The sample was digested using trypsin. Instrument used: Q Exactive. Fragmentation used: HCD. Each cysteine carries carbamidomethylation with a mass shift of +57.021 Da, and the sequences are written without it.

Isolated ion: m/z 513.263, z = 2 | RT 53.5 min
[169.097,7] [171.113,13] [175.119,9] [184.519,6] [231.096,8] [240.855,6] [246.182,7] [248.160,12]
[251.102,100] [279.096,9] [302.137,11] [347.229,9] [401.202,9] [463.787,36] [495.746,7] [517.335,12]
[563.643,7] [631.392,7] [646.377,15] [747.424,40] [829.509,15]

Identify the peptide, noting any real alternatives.
DYTEAVVTK
Assignment confidence: 99%

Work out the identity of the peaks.
internal-AV 171.113, internal-TE 231.096, y2 248.160, a2 251.102, b2 279.096, internal-TEA 302.137, y3 347.229, internal-TEAV 401.202, y5 517.335, y6 646.377, y7 747.424

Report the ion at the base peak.
That peak, m/z 251.102, is a2: the first 2 residues (DY), charge 1+, minus CO.

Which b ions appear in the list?
b2.